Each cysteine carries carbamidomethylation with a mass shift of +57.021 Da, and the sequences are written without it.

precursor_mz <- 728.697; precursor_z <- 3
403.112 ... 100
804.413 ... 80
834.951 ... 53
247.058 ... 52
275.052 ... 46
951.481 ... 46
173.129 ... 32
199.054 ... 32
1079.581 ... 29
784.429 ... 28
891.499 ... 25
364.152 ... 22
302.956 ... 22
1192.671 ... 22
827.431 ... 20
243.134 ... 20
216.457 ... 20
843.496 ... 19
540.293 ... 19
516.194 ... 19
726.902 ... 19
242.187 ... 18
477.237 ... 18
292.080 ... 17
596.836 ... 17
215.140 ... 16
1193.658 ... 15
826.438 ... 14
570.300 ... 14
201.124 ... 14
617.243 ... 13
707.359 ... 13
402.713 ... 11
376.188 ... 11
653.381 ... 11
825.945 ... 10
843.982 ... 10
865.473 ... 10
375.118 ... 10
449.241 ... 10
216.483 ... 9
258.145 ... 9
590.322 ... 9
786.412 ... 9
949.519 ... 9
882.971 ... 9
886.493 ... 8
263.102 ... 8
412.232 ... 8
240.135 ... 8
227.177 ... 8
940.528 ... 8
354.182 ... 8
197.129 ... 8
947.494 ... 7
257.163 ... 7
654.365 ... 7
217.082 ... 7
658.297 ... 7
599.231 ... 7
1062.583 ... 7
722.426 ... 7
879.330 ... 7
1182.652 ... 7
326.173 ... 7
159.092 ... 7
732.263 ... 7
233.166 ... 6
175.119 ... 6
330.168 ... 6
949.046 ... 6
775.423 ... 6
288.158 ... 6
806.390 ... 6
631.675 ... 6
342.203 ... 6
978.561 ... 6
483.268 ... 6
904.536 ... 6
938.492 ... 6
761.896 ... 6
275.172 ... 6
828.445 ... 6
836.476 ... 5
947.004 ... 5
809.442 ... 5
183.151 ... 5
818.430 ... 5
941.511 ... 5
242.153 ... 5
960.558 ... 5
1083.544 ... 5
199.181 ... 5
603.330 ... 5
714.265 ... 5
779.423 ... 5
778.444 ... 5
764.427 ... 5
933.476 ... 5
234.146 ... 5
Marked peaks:
403.112 → b3
804.413 → y7
834.951 → y14^2+
951.481 → y8
1079.581 → y9
784.429 → y13^2+
891.499 → y15^2+
364.152 → internal TDF
1192.671 → y10
540.293 → y9^2+
516.194 → b4
726.902 → y12^2+
242.187 → internal LK
477.237 → internal LTDF
292.080 → b2
596.836 → y10^2+
215.140 → internal LT
826.438 → y14-NH3^2+
570.300 → y5
617.243 → b5
707.359 → y6
402.713 → y7^2+
376.188 → internal DFI
653.381 → y11^2+
825.945 → y14-H2O^2+
375.118 → a3
258.145 → y2-NH3
786.412 → y7-H2O
882.971 → y15-NH3^2+
263.102 → internal DF
412.232 → y3
227.177 → internal IL
354.182 → y6^2+
197.129 → internal LT-H2O
257.163 → y2-H2O
217.082 → internal TD
599.231 → b5-H2O
879.330 → b7
326.173 → internal Q(-17.03)LT
732.263 → b6
330.168 → internal LTD
775.423 → y13-H2O^2+
631.675 → y16^3+
483.268 → y4
938.492 → y16-NH3^2+
275.172 → y2
947.004 → y16^2+
199.181 → internal IL-CO
714.265 → b6-H2O
933.476 → y8-H2O
Best candidate: CMQ(-17.03)LTDFILKFPHSAHQK (prob. 75%)

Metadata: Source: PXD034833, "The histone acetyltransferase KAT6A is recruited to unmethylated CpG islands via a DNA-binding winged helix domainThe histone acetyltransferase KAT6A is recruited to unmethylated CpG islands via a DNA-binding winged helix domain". Organism(s): Homo sapiens. Sample conditions: strain: HEK293; material: cells; extract: FLAG immunoprecipitation. Proteins were digested with trypsin. How were the spectra acquired? On Q Exactive HF, using HCD.